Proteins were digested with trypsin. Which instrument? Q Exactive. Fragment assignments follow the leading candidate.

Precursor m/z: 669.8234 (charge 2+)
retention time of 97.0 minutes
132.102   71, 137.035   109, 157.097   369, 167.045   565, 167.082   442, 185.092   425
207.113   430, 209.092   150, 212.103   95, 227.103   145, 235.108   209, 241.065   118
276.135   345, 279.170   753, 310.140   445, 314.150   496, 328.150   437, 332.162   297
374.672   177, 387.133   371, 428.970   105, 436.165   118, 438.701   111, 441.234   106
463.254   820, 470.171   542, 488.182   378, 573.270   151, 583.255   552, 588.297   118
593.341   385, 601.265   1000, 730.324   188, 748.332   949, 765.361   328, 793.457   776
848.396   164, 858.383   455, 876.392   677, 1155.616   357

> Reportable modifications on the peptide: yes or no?
Yes. To be listed: carbamidomethylation on C1.

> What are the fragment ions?
- y1+ +I, 132.10
- y2+ +F, 279.17
- y4+ +PS, 463.25
- b3+ +C(+57.02)PE, 387.13
- b4+ +T, 488.18
- b5+ +L, 601.27
- b6+ +F, 748.33
- b7+ +Q, 876.39
- b4-H2O+, 470.17
- b5-H2O+, 583.26
- b6-H2O+, 730.32
- b7-H2O+, 858.38
- a5+, 573.27
- a7+, 848.40
- int. PS-CO, 157.10
- int. PS-H2O, 167.08
- int. PS, 185.09
- int. SF-CO, 207.11
- int. PE-H2O, 209.09
- int. PE, 227.10
- int. SF, 235.11
- int. FQ, 276.14
- int. PET-H2O, 310.14
- int. PSF-H2O, 314.15
- int. PET, 328.15
- int. PSF, 332.16
- int. PETL, 441.23

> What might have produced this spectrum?
C(+57.02)PETLFQPSFI - confident

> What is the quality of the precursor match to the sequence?
We calculate m/z 669.8236, so the error is -0.2 ppm.

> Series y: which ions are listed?
y1, y2 and y4.

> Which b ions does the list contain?
b3, b4, b5, b6 and b7.

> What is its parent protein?
Actin, alpha skeletal muscle (Acta1, P68134), residues 259 to 269; it is shared, with other genes numbering 4.